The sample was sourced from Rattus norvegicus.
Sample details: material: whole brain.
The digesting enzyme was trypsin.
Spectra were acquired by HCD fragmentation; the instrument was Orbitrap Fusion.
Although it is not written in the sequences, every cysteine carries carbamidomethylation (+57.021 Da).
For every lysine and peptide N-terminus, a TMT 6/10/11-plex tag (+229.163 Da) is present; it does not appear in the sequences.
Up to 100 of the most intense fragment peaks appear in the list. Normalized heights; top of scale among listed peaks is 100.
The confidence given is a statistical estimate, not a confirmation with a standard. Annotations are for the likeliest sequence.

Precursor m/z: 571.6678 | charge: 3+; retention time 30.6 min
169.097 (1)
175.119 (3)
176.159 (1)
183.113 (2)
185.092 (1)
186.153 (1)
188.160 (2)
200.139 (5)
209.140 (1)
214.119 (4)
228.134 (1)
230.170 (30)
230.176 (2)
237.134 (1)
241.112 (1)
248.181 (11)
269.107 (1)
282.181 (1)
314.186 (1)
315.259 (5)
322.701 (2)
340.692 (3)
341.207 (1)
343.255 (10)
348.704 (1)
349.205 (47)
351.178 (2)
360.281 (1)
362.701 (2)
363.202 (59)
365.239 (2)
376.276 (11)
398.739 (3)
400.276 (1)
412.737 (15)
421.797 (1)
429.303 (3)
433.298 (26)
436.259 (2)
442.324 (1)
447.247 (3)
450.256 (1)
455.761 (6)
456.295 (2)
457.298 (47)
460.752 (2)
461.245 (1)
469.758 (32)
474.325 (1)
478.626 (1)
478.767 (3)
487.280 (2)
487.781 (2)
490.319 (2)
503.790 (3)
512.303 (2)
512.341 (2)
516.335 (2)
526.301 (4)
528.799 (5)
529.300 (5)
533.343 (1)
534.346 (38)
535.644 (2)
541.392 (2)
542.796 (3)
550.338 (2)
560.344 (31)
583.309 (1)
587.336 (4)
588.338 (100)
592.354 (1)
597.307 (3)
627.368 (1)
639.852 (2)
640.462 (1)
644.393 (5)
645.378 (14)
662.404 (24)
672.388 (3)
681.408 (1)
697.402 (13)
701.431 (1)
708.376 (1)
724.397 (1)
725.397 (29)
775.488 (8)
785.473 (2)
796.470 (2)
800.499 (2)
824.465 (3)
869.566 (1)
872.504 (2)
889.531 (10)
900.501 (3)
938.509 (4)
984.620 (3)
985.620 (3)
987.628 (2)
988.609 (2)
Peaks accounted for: 376.28 [y1] | 433.30 [y2] | 534.35 [y3] | 662.40 [y4] | 775.49 [y5] | 889.53 [y6] | 988.61 [y7] | 343.26 [b1] | 457.30 [b2] | 588.34 [b3] | 725.40 [b4] | 363.20 [b4²⁺] | 824.47 [b5] | 412.74 [b5²⁺] | 938.51 [b6] | 469.76 [b6²⁺] | 526.30 [b7²⁺] | 516.34 [y3-H2O] | 644.39 [y4-H2O] | 645.38 [y4-NH3] | 322.70 [y4-H2O²⁺] | 872.50 [y6-NH3] | 708.38 [b4-NH3] | 460.75 [b6-H2O²⁺] | 461.25 [b6-NH3²⁺] | 315.26 [a1] | 429.30 [a2] | 560.34 [a3] | 697.40 [a4] | 796.47 [a5] | 200.14 [NI-CO internal] | 209.14 [HV-CO internal] | 214.12 [VN internal] | 228.13 [NI internal] | 237.13 [HV internal] | 241.11 [MH-CO internal] | 269.11 [MH internal] | 351.18 [HVN internal] | 230.17 [intact tag]
Sequence: LNMHVNIQTGK [0.99]
PTMs: only the fixed ones; Molecular formula: C69[13C]8H131N19[15N]2O20S; Calculated monoisotopic mass: 1711.9809 Da; Precursor error: +0.4 ppm; Intensity explained: 76%; Cleavages seen: 10 of 10; Source protein: Amyloid beta precursor like protein 2 (Aplp2, P15943); Residues the ladder does not order: none